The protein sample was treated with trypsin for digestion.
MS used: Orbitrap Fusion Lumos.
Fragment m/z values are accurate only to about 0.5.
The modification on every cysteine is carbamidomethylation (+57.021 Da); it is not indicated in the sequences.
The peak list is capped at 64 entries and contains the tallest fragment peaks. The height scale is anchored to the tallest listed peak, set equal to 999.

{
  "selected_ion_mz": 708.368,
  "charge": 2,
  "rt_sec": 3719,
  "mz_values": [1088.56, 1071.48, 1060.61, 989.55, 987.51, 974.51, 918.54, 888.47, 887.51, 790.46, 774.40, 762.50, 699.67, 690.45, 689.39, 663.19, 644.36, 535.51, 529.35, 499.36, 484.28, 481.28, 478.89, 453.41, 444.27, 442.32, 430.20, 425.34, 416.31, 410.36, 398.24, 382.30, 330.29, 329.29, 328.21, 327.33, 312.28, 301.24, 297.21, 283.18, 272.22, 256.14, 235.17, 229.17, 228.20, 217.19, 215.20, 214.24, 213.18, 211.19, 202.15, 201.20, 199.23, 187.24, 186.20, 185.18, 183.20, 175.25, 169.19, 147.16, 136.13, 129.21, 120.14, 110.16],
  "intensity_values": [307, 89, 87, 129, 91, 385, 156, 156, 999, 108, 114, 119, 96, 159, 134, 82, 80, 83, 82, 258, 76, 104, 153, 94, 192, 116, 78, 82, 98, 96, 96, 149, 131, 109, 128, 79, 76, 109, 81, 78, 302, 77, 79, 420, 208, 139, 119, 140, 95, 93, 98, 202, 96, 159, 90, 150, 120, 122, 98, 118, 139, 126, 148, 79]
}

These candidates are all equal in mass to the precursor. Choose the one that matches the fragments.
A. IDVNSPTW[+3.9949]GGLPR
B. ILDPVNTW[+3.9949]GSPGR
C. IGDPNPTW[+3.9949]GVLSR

A. Matching the b and y ions to the spectrum gives 13 for A, 5 for B and 1 for C.

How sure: strong
Marked peaks: y8 887.51, b2 229.17, y9 974.51, y10 1088.56, y2 272.22, y5 499.36, a2 201.20, y8^2 444.27, y8 iso1 888.47, y6 689.39, b3 328.21, y1 175.25, y4 or b4 442.32, y7 790.46, y5-18 481.28, parent-18^2 699.67, b2-18 211.19, b5 529.35, y4-17 or b4-17 425.34